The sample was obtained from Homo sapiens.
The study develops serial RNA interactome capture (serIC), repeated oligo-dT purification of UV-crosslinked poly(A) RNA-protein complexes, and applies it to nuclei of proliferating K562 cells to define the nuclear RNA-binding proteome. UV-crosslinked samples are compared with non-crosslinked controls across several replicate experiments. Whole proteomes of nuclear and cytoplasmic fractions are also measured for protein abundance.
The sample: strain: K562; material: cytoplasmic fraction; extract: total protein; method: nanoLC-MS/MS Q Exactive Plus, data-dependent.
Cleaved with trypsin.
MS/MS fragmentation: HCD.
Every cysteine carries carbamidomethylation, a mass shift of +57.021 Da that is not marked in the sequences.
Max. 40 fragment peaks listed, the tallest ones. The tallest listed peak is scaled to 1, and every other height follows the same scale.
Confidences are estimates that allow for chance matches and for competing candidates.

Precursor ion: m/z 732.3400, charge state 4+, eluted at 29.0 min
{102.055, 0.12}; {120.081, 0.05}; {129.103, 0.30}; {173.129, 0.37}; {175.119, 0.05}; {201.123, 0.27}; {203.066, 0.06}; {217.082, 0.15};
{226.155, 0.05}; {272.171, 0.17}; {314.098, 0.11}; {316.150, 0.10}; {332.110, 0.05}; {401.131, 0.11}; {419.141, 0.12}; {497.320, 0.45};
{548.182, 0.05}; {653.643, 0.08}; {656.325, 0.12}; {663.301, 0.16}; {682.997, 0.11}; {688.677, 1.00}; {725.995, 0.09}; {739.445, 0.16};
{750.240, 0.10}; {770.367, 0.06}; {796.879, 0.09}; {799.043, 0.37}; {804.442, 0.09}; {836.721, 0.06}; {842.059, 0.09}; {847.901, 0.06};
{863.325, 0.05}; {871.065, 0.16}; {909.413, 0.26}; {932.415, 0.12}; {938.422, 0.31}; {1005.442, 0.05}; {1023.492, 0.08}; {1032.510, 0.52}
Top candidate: ISDSESEDPPRNQASDSENEELPKPR
P(correct): 90%
Mods: none; Chemical formula: C118H188N36O51; Calculated monoisotopic mass: 2925.3224 Da; Mass error: +2.9 ppm; Matched intensity: 76%; Backbone bonds with an ion: 11 of 25; Protein's organism: Homo sapiens; Neutral mass: 2925.331 Da; Residues whose order the peaks leave open: S6-D8, P10-E20, E21-L22, P23-K24
Ions assigned:
ion	m/z
y(18)+++	688.677
y(18)++	1032.510
y(4)	497.320
y(21)+++	799.043
a(2)	173.129
y(25)+++	938.422
b(2)	201.123
y(24)+++	909.413
y(2)	272.171
y(23)+++	871.065
y(6)	739.445
internal SE	217.082
y(17)+++	656.325
internal SDSE	419.141
imm(E)	102.055
internal DSE-H2O	314.098
b(3)	316.150
y(22)+++	842.059
internal SD	203.066
internal PK	226.155
b(8)	863.325
internal DSE	332.110
y(1)	175.119